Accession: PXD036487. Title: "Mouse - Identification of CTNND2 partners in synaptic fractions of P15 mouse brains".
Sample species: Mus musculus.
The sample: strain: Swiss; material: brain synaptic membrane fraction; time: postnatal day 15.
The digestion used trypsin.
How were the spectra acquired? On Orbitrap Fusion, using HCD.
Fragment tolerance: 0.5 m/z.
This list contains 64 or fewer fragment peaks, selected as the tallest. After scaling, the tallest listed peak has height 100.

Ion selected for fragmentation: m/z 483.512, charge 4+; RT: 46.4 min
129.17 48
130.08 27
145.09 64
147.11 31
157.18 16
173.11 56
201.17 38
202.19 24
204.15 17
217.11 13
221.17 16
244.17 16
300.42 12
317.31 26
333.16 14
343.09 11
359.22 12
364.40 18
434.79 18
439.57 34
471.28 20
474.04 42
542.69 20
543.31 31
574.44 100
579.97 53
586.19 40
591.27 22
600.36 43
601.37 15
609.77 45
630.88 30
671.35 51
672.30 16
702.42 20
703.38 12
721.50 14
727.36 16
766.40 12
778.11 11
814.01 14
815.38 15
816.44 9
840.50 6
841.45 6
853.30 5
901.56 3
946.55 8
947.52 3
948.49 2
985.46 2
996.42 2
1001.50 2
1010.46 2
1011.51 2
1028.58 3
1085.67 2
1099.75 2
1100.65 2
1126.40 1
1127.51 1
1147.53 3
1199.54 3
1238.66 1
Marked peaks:
147.11  y(1)
702.42  y(6)
815.38  y(7)
946.55  y(8)
474.04  y(8)^2+
1147.53  y(10)
630.88  y(11)^2+
471.28  b(4)
600.36  b(5)
671.35  b(6)
985.46  b(9)
766.40  b(7)-H2O
129.17  b(2)^2+ or y(1)-H2O
574.44  y(5) or y(10)^2+
601.37  b(5) isotope
672.30  b(6) isotope
816.44  y(7) isotope
947.52  y(8) isotope
Leading candidate: KQVDEALSNMIQADKIK
Estimated probability: 99%
Chemical formula: C82H143N23O28S; Calculated monoisotopic mass: 1930.0194 Da; Share of listed intensity explained: 38%; Species: Mus musculus